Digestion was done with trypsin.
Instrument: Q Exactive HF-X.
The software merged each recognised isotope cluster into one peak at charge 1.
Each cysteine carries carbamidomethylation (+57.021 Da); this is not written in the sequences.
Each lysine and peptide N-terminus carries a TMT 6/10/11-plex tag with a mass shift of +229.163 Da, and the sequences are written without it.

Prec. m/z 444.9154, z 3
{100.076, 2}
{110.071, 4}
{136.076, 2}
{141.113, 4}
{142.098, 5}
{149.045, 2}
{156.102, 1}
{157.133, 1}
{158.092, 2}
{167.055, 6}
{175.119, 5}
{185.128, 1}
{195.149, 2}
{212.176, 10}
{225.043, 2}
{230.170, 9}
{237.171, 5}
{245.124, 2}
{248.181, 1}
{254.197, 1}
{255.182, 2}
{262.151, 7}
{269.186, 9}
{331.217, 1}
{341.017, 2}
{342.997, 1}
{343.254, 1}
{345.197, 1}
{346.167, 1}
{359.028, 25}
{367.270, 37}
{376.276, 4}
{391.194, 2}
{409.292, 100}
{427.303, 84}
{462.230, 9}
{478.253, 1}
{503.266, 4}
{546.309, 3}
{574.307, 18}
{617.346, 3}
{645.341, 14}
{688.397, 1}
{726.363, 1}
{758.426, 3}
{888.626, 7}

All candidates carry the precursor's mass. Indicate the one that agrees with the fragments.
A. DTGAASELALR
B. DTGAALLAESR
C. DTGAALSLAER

B - DTGAALLAESR. The number of matched b and y ions is 6 for A, 10 for B and 7 for C.

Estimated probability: 0.99
Marked peaks: y1 at 175.119, y2 at 262.151, y3 at 391.194, y4 at 462.230, y6 at 688.397, b1 at 345.197, b3 at 503.266, b4 at 574.307, b5 at 645.341, b6 at 758.426, y1-17 at 158.092, y2-17 at 245.124, a4 at 546.309, a5 at 617.346, whole tag at 230.170